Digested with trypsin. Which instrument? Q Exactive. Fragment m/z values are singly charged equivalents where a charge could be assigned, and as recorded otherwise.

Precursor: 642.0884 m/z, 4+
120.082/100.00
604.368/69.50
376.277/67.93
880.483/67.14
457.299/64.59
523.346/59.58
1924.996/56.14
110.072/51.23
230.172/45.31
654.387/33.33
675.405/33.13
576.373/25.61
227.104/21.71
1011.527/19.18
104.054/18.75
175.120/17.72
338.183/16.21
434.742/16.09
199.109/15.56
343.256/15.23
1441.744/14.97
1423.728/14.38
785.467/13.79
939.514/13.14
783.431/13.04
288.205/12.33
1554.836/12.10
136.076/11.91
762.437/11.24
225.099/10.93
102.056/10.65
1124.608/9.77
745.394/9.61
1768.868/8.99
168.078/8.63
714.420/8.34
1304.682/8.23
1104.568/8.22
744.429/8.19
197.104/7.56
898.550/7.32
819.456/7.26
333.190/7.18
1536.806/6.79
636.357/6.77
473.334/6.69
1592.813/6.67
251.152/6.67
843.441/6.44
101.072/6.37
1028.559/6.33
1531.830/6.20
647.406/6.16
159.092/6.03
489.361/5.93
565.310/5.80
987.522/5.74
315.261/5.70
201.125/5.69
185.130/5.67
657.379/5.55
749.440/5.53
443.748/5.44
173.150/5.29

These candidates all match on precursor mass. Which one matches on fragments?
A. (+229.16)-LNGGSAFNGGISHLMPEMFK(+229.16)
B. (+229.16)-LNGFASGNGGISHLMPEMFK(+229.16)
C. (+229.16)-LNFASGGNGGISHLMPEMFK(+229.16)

C, namely (+229.16)-LNFASGGNGGISHLMPEMFK(+229.16). Tally of matched b and y ions: 14 for A, 15 for B and 18 for C.

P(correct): 99%
Peak labels: [(376.28, "y1 +K(+229.16)"), (523.35, "y2 +F"), (654.39, "y3 +M"), (783.43, "y4 +E"), (880.48, "y5 +P"), (1011.53, "y6 +M"), (1124.61, "y7 +L"), (343.26, "b1 +(+229.16)-L"), (457.30, "b2 +N"), (604.37, "b3 +F"), (675.41, "b4 +A"), (762.44, "b5 +S"), (819.46, "b6 +G"), (1104.57, "b10"), (1304.68, "b12 +IS"), (1441.74, "b13 +H"), (1554.84, "b14 +L"), (843.44, "b15(2+) +M"), (744.43, "b5-18"), (1423.73, "b13-18"), (1536.81, "b14-18"), (315.26, "a1"), (576.37, "a3"), (647.41, "a4"), (197.10, "internal SH-28"), (199.11, "internal PE-28"), (201.13, "internal IS"), (225.10, "internal SH"), (227.10, "internal PE"), (251.15, "internal HL"), (338.18, "internal ISH"), (102.06, "imm E"), (104.05, "imm M"), (110.07, "imm H"), (120.08, "imm F"), (230.17, "tag ion")]